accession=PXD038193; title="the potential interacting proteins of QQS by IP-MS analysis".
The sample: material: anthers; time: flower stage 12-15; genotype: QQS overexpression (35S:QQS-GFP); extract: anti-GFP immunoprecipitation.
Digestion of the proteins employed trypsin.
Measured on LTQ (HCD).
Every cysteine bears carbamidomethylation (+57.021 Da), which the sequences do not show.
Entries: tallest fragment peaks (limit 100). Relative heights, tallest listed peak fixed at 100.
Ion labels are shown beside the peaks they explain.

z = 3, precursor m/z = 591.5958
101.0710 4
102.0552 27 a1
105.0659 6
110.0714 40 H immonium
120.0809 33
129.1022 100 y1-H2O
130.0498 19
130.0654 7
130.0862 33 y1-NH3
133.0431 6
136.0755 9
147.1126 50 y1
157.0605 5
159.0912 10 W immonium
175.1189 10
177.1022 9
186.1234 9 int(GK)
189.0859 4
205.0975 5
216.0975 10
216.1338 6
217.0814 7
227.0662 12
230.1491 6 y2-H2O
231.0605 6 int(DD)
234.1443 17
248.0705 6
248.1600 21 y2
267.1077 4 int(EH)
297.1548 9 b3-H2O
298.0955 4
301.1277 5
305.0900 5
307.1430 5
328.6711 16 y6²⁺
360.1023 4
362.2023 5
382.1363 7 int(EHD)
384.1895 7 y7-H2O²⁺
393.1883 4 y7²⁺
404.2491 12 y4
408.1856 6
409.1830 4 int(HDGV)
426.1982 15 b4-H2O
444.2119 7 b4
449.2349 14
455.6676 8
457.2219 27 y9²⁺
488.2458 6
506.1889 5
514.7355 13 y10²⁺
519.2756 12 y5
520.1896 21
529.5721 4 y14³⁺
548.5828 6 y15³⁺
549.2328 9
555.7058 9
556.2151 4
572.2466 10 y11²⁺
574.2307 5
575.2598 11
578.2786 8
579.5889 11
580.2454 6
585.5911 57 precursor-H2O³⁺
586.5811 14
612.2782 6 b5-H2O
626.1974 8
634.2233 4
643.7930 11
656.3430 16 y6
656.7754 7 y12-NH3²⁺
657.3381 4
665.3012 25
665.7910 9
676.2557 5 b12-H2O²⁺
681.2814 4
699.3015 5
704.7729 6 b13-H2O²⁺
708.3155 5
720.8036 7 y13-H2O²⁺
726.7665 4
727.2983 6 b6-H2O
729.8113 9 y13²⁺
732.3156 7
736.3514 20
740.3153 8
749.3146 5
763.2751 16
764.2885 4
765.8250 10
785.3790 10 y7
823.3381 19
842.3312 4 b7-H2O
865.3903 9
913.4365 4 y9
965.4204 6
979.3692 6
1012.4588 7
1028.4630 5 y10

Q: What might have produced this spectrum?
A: EGKEWDDGAEHDGVTK (confidence 99%)